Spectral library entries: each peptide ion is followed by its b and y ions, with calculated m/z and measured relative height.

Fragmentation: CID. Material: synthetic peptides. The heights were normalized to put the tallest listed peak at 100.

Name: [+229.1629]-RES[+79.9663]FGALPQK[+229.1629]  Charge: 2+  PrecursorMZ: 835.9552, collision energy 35
376.276;20 [y1]
386.271;12 [b1]
504.334;2 [y2]
515.314;13 [b2]
584.292;34 [b8^2]
601.387;100 [y3]
648.321;7 [b9^2]
714.471;28 [y4]
785.508;9 [y5]
842.530;10 [y6]
886.402;4 [b5]
957.439;17 [b6]
989.598;26 [y7]
1070.523;61 [b7]
1156.596;11 [y8]
1167.576;1 [b8]
1295.635;7 [b9]

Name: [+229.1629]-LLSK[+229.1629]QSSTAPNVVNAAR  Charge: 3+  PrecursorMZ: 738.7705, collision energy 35
315.190;7 [y6^2]
317.193;2 [y3]
343.254;15 [b1]
420.738;3 [y8^2]
431.236;6 [y4]
450.818;15 [b4^2]
456.338;12 [b2]
506.780;1 [y10^2]
514.847;20 [b5^2]
530.305;11 [y5]
543.370;6 [b3]
550.296;2 [y11^2]
558.363;16 [b6^2]
593.812;1 [y12^2]
601.879;31 [b7^2]
629.373;12 [y6]
652.403;57 [b8^2]
687.922;100 [b9^2]
743.416;4 [y7]
793.469;42 [b11^2]
836.471;12 [y14^2]
840.469;83 [y8]
843.004;30 [b12^2]
879.987;42 [y15^2]
892.538;19 [b13^2]
900.628;4 [b4]
911.506;21 [y9]
936.529;59 [y16^2]
949.559;17 [b14^2]
985.078;12 [b15^2]
1012.553;26 [y10]
1020.596;32 [b16^2]
1028.687;85 [b5]
1099.585;16 [y11]
1115.719;1 [b6]
1186.617;11 [y12]
1202.751;2 [b7]
1303.799;3 [b8]
1314.676;6 [y13]
1374.836;6 [b9]

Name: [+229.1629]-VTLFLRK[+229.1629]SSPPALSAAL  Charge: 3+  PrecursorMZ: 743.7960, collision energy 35
642.382;14 [y7]
658.945;7 [b7^2]
690.439;29 [b4]
702.461;14 [b8^2]
844.009;7 [y14^2]
878.548;86 [b12^2]
900.551;14 [y15^2]
935.090;100 [b13^2]
951.075;36 [y16^2]
978.606;86 [b14^2]
1014.125;71 [b15^2]
1049.643;36 [b16^2]

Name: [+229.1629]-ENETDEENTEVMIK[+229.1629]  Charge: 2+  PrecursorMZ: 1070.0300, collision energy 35
359.213;7 [b1]
376.276;34 [y1]
473.256;9 [b2]
489.360;20 [y2]
602.298;18 [b3]
620.400;37 [y3]
703.346;11 [b4]
718.861;2 [y10^2]
719.469;25 [y4]
818.373;100 [b5]
848.511;10 [y5]
890.927;1 [y13^2]
947.416;27 [b6]
949.559;15 [y6]
1076.458;13 [b7]
1190.501;15 [b8]
1192.645;18 [y8]
1291.549;7 [b9]
1321.687;60 [y9]
1420.591;27 [b10]
1436.714;10 [y10]
1519.660;27 [b11]
1537.762;15 [y11]
1650.700;20 [b12]
1666.804;4 [y12]
1763.784;21 [b13]
1780.847;10 [y13]

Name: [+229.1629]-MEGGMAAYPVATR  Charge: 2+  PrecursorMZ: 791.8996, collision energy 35
276.167;8 [y2]
347.204;5 [y3]
361.211;25 [b1]
446.272;5 [y4]
490.253;48 [b2]
543.325;38 [y5]
547.275;10 [b3]
604.296;20 [b4]
611.798;2 [y12^2]
706.388;25 [y6]
735.337;43 [b5]
777.425;38 [y7]
806.374;30 [b6]
848.462;25 [y8]
877.411;83 [b7]
979.503;10 [y9]
1036.524;15 [y10]
1040.474;100 [b8]
1093.546;85 [y11]
1137.527;2 [b9]
1222.589;45 [y12]
1236.595;12 [b10]
1307.633;10 [b11]
1408.680;12 [b12]

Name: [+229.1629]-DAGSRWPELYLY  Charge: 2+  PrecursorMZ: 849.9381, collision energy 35
295.165;2 [y2]
345.197;12 [b1]
416.234;2 [b2]
451.738;2 [b6^2]
473.256;2 [b3]
500.264;2 [b7^2]
560.288;2 [b4]
564.785;26 [b8^2]
571.313;4 [y4]
621.327;26 [b9^2]
700.355;1 [y5]
702.859;99 [b10^2]
716.389;8 [b5]
759.401;100 [b11^2]
797.408;4 [y6]
902.468;6 [b6]
983.487;4 [y7]
1128.564;5 [b8]
1139.588;1 [y8]
1226.620;2 [y9]
1241.648;7 [b9]
1283.642;5 [y10]
1354.679;17 [y11]
1404.711;8 [b10]